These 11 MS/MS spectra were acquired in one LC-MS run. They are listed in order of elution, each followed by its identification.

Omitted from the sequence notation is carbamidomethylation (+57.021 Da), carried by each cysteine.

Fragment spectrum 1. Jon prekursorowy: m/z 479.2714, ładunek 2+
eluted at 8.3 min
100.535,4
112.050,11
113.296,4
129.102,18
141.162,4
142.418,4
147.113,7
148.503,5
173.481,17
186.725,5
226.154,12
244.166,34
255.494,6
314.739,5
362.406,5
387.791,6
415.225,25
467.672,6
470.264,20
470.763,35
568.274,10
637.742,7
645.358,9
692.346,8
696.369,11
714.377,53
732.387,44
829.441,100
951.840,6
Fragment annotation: 147.11 y1 | 244.17 y2 | 645.36 y7 | 732.39 y8 | 829.44 y9 | 415.23 y9^2 | 226.15 b2 | 714.38 b8 | 129.10 y1-18 | 696.37 b8-18 | 470.26 precursor-18^2 | 470.76 precursor-17^2
Sequence: KPSATSAAPK (0.99)
Modified residues: none

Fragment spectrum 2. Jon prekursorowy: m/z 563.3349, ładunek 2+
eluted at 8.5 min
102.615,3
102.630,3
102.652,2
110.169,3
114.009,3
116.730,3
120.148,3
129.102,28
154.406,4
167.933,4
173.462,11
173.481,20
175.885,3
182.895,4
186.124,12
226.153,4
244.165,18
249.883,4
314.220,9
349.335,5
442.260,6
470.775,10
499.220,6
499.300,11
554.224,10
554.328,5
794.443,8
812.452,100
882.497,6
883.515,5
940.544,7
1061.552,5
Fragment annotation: 244.17 y2 | 442.26 y4 | 812.45 y8 | 940.54 y9 | 470.78 y9^2 | 186.12 b2 | 314.22 b3 | 882.50 b9 | 129.10 y1-18 | 226.15 y2-18 | 794.44 y8-18 | 554.33 precursor-18^2
Sequence: GKKPTATPTPK (0.90)
Modified residues: none

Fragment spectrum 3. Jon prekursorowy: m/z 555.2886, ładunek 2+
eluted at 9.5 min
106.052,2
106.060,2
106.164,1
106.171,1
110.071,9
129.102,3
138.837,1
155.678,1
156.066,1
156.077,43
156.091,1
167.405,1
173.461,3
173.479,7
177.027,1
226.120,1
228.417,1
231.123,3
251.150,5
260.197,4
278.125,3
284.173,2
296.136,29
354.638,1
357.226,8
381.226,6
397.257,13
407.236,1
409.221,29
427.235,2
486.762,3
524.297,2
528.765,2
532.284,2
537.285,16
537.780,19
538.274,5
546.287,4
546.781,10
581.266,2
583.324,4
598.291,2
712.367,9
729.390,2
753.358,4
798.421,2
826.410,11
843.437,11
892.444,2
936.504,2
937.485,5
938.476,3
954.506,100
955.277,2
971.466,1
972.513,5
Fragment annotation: 156.08 y1 | 284.17 y2 | 753.36 y6 | 357.23 b3 | 583.32 b5 | 712.37 b6 | 826.41 b7 | 954.51 b8 | 936.50 b8-18 | 937.49 b8-17 | 546.29 precursor-18^2 | 546.78 precursor-17^2 | 598.29 internal PEENK | 110.07 H immonium
Sequence: SLRPEENKH (0.98)
Modified residues: none

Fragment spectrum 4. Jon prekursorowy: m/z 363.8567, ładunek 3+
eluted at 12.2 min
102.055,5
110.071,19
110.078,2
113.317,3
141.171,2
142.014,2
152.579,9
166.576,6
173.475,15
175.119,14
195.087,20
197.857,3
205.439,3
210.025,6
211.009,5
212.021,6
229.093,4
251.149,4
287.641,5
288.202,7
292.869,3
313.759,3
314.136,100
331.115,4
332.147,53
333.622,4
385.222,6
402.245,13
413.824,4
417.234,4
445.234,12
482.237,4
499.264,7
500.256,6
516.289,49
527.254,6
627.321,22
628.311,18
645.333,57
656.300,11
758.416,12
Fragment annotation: 175.12 y1 | 288.20 y2 | 402.25 y3 | 516.29 y4 | 645.33 y5 | 758.42 y6 | 195.09 b2 | 332.15 b3 | 166.58 b3^2 | 445.23 b4 | 287.64 b5^2 | 385.22 y3-17 | 499.26 y4-17 | 627.32 y5-18 | 628.31 y5-17 | 314.14 b3-18 | 417.23 a4 | 229.09 internal NN | 251.15 internal HI | 102.06 E immonium | 110.07 H immonium
Sequence: HGHIENNLR (0.99)
Modified residues: none

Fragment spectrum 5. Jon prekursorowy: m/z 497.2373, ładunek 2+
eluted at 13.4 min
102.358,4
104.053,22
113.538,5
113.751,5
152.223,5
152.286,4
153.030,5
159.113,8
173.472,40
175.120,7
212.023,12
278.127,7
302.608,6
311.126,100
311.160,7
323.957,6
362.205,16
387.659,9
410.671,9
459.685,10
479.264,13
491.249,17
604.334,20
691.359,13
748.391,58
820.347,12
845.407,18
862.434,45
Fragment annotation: 362.21 y3 | 491.25 y4 | 604.33 y5 | 691.36 y6 | 748.39 y7 | 862.43 y8 | 845.41 y8-17 | 104.05 M immonium
Sequence: MNGSLESQK (0.99)
Modified residues: none

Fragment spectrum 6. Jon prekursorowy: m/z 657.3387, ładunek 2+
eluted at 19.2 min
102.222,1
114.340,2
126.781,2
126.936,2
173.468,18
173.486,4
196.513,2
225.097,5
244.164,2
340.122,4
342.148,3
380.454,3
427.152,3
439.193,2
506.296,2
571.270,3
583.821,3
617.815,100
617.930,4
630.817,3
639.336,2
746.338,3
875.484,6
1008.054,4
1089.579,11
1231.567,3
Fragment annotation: 244.16 y2 | 875.48 y9 | 1089.58 y11 | 225.10 b2 | 340.12 b3 | 439.19 b4
Sequence: SHDVATLSATSPK (0.90)
Modified residues: none

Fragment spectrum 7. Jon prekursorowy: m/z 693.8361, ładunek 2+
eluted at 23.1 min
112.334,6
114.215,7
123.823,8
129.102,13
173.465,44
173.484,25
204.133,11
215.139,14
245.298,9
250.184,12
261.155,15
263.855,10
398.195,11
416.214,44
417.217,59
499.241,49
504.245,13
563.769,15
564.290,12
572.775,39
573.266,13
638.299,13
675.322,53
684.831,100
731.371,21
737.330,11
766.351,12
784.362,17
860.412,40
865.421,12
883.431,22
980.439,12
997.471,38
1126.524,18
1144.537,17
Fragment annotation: 261.16 y2 | 504.25 y4 | 731.37 y6 | 860.41 y7 | 1144.54 y9 | 572.78 y9^2 | 784.36 b6 | 883.43 b7 | 997.47 b8 | 499.24 b8^2 | 1126.52 b9 | 563.77 b9^2 | 129.10 y1-18 | 638.30 b5-18 | 766.35 b6-18 | 865.42 b7-18 | 980.44 b8-17 | 215.14 a2 | 684.83 precursor-18^2
Sequence: ELFHEQVNENK (0.99)
Modified residues: none

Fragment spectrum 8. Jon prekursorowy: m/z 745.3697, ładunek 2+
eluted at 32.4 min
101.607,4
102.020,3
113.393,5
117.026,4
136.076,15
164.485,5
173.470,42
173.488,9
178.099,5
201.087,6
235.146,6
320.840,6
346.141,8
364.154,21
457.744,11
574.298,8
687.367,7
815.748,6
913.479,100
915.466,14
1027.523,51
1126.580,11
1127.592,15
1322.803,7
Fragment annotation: 574.30 y5 | 687.37 y6 | 913.48 y8 | 1027.52 y9 | 1126.58 y10 | 201.09 b2 | 364.15 b3 | 346.14 b3-18 | 136.08 Y immonium | 1127.59 y10 isotope
Sequence: EAYVNPELAEQAR (0.99)
Modified residues: none

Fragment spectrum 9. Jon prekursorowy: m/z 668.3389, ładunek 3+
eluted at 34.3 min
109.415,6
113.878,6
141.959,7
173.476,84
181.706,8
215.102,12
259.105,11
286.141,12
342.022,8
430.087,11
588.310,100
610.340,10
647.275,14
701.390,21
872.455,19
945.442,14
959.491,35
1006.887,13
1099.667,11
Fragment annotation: 588.31 y5 | 701.39 y6 | 872.46 y8 | 959.49 y9 | 215.10 b2 | 286.14 b3 | 945.44 b9 | 259.11 internal SGN
Sequence: VDALSDKDTVSGNIGLENR (0.90)
Modified residues: none

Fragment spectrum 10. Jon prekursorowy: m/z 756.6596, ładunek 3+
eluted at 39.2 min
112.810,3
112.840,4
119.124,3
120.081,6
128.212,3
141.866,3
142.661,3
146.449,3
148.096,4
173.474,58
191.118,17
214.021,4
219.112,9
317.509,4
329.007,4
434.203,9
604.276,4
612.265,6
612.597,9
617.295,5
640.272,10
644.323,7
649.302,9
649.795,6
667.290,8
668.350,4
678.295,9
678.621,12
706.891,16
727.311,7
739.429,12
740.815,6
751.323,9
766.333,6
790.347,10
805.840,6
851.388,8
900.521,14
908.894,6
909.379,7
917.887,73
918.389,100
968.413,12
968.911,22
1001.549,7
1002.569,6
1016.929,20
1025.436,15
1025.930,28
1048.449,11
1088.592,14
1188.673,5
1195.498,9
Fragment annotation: 604.28 y4 | 790.35 y6 | 1195.50 y9 | 917.89 y14^2 | 968.41 y15^2 | 1025.44 y16^2 | 219.11 b2 | 434.20 b4 | 909.38 y14-17^2 | 1016.93 y16-17^2 | 918.39 b8-18 | 191.12 a2 | 640.27 internal PEEFH | 120.08 F immonium | 968.91 y15^2 isotope | 1025.93 y16^2 isotope
Sequence: AFNTPEEFHFEEGEYHER (0.90)
Modified residues: none

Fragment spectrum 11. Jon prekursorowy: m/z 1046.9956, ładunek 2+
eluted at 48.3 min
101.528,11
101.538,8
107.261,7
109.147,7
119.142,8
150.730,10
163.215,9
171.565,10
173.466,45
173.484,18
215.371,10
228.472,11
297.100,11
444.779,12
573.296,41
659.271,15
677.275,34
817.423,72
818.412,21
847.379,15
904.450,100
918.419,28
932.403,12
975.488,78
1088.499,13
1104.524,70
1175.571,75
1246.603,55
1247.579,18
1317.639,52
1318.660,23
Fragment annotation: 573.30 y5 | 817.42 y7 | 904.45 y8 | 975.49 y9 | 1104.52 y10 | 1175.57 y11 | 1246.60 y12 | 1317.64 y13 | 677.28 b6 | 847.38 b8 | 918.42 b9 | 659.27 b6-18
Sequence: AFVDDEVAAAEASPFPEATR (0.90)
Modified residues: none

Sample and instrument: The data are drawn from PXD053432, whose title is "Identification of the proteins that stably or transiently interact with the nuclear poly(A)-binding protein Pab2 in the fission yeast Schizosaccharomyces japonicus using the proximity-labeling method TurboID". The sample originates from Schizosaccharomyces japonicus. Sample details: material: vegetative cells; genotype: parental strain (untagged); treatment: no bait (parental control); extract: streptavidin enrichment of biotinylated proteins. Enzyme used for proteolysis: trypsin. Which instrument and fragmentation? Orbitrap Fusion and HCD.